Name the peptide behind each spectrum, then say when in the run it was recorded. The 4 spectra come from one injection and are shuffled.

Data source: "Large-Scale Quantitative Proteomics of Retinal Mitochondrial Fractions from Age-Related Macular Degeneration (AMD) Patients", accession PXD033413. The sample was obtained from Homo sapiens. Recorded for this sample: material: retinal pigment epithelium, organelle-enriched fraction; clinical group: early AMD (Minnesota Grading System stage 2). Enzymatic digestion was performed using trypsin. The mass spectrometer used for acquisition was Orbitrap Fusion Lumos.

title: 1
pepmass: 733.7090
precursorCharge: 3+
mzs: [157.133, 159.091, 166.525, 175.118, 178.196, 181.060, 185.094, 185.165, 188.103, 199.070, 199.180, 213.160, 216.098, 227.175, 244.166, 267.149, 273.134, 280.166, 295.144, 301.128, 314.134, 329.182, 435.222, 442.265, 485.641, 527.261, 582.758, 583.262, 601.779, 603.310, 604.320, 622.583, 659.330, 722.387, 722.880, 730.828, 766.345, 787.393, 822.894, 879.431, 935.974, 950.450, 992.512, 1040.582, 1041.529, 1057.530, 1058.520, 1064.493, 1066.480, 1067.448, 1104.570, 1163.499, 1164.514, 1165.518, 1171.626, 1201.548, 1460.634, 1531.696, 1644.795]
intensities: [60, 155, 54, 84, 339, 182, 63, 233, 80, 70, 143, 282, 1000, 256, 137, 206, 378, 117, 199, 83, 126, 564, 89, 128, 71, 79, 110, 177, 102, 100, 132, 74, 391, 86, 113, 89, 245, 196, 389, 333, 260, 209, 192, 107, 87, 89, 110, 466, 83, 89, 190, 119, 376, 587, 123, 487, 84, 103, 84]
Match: SQLLLLAC[Carbamidomethyl]VHNYQPC[Carbamidomethyl]VQR
Probability: 0.99
Labelled peaks: 175.118 (y1), 188.103 (a2), 199.070 (b2-17), 199.180 (int. LL-28), 216.098 (b2), 227.175 (int. LL), 329.182 (b3), 442.265 (b4), 659.330 (y5), 730.828 (y11^2), 766.345 (y12^2), 787.393 (y6), 822.894 (y13^2), 879.431 (y14^2), 935.974 (y15^2), 950.450 (y7), 992.512 (y16^2), 1064.493 (y8), 1201.548 (y9), 1460.634 (y11), 1531.696 (y12)
Recorded at 91.8 min

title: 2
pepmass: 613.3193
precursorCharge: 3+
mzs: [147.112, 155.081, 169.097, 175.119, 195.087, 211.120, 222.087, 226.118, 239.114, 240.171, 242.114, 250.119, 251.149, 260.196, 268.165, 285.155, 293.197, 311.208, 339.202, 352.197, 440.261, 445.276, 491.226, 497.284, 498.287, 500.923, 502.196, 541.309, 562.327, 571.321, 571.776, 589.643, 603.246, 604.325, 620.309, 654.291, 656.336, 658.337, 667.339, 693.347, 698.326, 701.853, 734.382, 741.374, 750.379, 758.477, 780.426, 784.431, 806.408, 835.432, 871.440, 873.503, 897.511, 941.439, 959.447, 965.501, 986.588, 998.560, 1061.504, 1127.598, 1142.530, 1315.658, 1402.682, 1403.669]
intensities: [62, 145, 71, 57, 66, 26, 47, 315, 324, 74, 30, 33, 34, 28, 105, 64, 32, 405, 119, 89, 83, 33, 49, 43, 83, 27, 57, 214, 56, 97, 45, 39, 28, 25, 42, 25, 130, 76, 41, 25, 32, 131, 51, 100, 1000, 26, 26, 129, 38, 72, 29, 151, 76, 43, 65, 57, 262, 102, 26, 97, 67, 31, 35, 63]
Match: APGIPSGMETLKDTPAPR
Probability: 0.99
Labelled peaks: 155.081 (int. PG), 169.097 (b2), 175.119 (y1), 226.118 (b3), 242.114 (int. PSG), 268.165 (int. PGI), 311.208 (a4), 339.202 (b4), 440.261 (y4), 502.196 (int. PSGME), 541.309 (y5), 589.643 (y17^3), 603.246 (int. PSGMET), 656.336 (y6), 658.337 (y12^2), 701.853 (y13^2), 741.374 (y14-18^2), 750.379 (y14^2), 784.431 (y7), 835.432 (y16^2), 897.511 (y8), 941.439 (b10), 998.560 (y9), 1127.598 (y10), 1315.658 (y12)
Another precursor seems to contribute: THIDTVINALK, 2+, precursor 612.85. Ions: 147.112 (y1), 239.114 (b2), 260.196 (y2), 352.197 (b3), 445.276 (y4), 667.339 (b6), 758.477 (y7), 780.426 (b7), 873.503 (y8), 965.501 (b9), 986.588 (y9)
Recorded at 60.6 min

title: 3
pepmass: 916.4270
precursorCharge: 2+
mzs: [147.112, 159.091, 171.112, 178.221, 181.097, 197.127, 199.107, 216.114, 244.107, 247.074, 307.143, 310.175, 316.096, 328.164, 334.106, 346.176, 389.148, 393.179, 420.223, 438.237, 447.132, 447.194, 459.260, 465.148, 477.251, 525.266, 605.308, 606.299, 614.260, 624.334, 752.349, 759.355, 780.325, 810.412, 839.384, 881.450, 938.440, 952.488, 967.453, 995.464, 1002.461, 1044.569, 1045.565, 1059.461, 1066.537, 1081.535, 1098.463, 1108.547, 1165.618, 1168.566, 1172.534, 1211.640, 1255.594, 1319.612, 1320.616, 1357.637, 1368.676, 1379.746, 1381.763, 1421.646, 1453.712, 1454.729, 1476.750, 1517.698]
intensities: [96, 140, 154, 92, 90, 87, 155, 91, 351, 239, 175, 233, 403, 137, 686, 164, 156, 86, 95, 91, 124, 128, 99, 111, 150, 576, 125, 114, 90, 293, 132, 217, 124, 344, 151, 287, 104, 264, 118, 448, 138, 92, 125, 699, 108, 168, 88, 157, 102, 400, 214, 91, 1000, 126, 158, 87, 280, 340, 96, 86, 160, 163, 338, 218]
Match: GWAPTFLGYSM[Oxidation]QGLC[Carbamidomethyl]K
Probability: 0.99
Labelled peaks: 147.112 (y1), 159.091 (imm W), 216.114 (a2), 244.107 (b2), 307.143 (y2), 328.164 (int. PTF-18), 346.176 (int. PTF), 420.223 (y3), 459.260 (int. PTFL), 477.251 (y4), 605.308 (y5), 752.349 (y6), 759.355 (y13^2), 839.384 (y7), 938.440 (y8-64), 995.464 (y9-64), 1059.461 (y9), 1108.547 (y10-64), 1172.534 (y10), 1319.612 (y11), 1320.616 (y11 13C), 1453.712 (y13-64), 1517.698 (y13)
Another precursor seems to contribute: MDSMLSSEAAWVSQYK, 2+, precursor 916.91. Ions: 247.074 (b2), 310.175 (y2), 334.106 (b3), 438.237 (y3), 465.148 (b4), 525.266 (y4), 624.334 (y5), 810.412 (y6), 881.450 (y7), 952.488 (y8), 1081.535 (y9), 1168.566 (y10), 1255.594 (y11), 1368.676 (y12)
Recorded at 107.1 min

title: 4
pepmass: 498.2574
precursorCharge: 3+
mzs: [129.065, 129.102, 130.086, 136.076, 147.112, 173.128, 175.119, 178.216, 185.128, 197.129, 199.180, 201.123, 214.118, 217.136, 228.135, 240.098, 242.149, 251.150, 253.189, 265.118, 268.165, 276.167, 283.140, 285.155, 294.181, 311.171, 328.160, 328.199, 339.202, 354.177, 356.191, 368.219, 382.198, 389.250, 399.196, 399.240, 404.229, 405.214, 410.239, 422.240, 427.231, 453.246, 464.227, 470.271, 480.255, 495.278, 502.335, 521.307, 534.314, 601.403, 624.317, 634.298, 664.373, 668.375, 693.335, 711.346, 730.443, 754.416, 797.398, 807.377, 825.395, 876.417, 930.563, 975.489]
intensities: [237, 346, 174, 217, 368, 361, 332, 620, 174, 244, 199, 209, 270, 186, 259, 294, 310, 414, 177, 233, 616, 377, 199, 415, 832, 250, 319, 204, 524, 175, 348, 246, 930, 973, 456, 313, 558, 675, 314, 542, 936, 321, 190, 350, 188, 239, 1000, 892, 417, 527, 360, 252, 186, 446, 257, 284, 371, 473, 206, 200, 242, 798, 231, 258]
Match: MIHLESNFVQFK
Probability: 0.99
Labelled peaks: 129.102 (y1-18), 130.086 (y1-17), 147.112 (y1), 217.136 (a2), 294.181 (y2), 404.229 (y3-18), 405.214 (y3-17), 422.240 (y3), 495.278 (b4), 521.307 (y4), 624.317 (b5), 668.375 (y5), 693.335 (b6-18), 711.346 (b6), 797.398 (a7), 807.377 (b7-18), 825.395 (b7)
Another precursor seems to contribute: EQGIHSLEVLITR, 3+, precursor 498.95. Ions: 175.119 (y1), 276.167 (y2), 389.250 (y3), 502.335 (y4), 601.403 (y5), 730.443 (y6), 930.563 (y8)
Recorded at 81.6 min